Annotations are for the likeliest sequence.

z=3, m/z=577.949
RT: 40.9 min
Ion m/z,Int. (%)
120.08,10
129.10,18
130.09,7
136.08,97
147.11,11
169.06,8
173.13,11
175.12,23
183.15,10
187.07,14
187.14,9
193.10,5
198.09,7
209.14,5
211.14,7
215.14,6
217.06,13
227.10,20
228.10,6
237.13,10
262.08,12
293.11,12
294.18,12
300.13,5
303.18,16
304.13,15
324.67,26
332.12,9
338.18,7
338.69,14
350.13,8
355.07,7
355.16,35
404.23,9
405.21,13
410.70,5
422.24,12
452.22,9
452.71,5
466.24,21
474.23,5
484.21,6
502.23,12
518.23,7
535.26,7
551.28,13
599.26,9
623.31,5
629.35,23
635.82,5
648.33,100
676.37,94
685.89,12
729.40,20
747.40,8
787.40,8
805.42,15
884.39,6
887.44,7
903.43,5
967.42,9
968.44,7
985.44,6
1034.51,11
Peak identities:
  147.11 y1
  294.18 y2
  422.24 y3
  551.28 y4
  648.33 y5
  324.67 y5++
  747.40 y6
  1034.51 y9
  635.82 y11++
  262.08 b2
  599.26 b5
  300.13 b5++
  884.39 b8
  985.44 b9
  129.10 y1-H2O
  130.09 y1-NH3
  404.23 y3-H2O
  405.21 y3-NH3
  198.09 b2-CH4SO
  535.26 b5-CH4SO
  967.42 b9-H2O
  484.21 b9-H2O++
  338.18 int. TVH
  355.16 int. PEQ
  502.23 int. PEQF
  120.08 imm(F)
Candidates, best first: {"M(ox)NTVHVGETVPEQFK": "99%"}
Calculated mass: 1730.8298 Da | Intensity explained: 40% | Bond coverage: 11 of 14 | From protein: Bacterioferritin (bfrB, A0A0K2G8K8) | Position in protein: 74-88 | Taxon: Nitrospira moscoviensis | Precursor neutral mass: 1730.825 Da | Order taken from the database: M1-N2, T3-V4, G7-E8

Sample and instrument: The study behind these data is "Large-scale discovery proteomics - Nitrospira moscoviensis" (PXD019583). Biological source: Nitrospira moscoviensis. Peptides were produced with trypsin as the protease. Mass spectrometer: Q Exactive.